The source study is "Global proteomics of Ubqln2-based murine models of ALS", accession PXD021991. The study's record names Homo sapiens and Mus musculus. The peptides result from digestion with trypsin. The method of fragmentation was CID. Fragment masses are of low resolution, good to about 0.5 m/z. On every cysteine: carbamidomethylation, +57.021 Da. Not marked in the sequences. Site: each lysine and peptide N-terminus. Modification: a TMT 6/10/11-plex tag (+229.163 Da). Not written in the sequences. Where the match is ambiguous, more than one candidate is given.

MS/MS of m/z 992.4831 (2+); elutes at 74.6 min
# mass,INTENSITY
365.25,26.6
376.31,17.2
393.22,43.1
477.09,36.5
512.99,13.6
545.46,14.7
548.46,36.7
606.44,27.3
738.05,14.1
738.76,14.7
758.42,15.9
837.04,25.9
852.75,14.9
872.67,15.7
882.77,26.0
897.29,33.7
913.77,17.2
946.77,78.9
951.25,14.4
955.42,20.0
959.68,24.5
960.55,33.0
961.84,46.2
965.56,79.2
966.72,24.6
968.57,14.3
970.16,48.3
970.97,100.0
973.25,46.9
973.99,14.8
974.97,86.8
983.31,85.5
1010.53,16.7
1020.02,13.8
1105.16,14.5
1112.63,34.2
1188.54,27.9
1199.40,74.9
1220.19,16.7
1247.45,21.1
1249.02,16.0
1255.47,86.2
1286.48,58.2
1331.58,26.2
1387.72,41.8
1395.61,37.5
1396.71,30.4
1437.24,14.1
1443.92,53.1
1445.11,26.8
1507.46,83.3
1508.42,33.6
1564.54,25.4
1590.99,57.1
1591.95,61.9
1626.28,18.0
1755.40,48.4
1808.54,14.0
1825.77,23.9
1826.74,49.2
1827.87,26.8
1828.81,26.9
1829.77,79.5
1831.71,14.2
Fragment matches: y1 +K = 376.31; y2 +T = 477.09; y3 +E = 606.44; y5 +CM = 897.29; y7 +SQ = 1112.63; y8 +S = 1199.40; y9 +S = 1286.48; y10 +T = 1387.72; y12 +FG = 1591.95; b1 +Y = 393.22; b9 = 1247.45; b11 +ME = 1507.46; a1 = 365.25; p-H2O(2+) = 983.31; b11+i = 1508.42
Call: YFGTSSSQCMETK
Confidence: 0.99
Other possibilities: none found
Modifications: only the fixed ones; Elemental formula: C79[13C]8H136N18[15N]2O28S2; Monoisotopic mass: 1982.9483 Da; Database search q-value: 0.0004; Protein: Zinc transporter ZIP12 (Slc39a12, Q5FWH7); Position in protein: 173-185; Taxon: Mus musculus; Order not fixed by the main ion series: F2-G3, S7-Q8